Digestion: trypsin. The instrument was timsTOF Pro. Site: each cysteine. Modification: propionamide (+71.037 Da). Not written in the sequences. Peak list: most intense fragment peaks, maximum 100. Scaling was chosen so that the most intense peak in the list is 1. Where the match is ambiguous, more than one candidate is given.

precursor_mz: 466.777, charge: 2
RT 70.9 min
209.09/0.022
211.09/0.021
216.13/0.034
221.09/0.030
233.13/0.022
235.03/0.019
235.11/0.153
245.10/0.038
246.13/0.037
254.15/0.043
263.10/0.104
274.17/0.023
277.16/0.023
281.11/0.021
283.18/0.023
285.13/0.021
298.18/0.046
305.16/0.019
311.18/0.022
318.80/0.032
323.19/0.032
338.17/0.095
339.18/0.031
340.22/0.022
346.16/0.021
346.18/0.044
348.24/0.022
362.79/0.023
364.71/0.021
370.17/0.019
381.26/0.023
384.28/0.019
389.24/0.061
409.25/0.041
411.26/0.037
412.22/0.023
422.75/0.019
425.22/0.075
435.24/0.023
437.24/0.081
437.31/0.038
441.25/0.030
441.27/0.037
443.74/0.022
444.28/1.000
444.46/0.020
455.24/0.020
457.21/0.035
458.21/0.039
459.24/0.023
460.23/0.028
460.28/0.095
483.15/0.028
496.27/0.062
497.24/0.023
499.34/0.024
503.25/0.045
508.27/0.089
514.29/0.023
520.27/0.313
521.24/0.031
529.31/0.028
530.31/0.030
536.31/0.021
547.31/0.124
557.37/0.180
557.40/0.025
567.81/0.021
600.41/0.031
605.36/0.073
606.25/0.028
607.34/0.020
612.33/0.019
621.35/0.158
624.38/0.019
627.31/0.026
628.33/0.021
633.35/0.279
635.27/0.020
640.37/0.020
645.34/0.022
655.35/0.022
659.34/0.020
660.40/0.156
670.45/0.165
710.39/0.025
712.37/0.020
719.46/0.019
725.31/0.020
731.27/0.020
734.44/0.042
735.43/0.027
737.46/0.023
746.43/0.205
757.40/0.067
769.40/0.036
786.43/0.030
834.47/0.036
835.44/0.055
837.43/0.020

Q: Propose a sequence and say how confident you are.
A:
1. DFLIPLSK, 0.95

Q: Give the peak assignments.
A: {"y(2)-18": 216.13, "a(2)": 235.11, "b(2)-18": 245.10, "b(2)": 263.10, "internal PLS": 298.18, "internal LIPL": 437.31, "y(4)": 444.28, "y(5)": 557.37, "y(6)": 670.45, "b(7)": 786.43}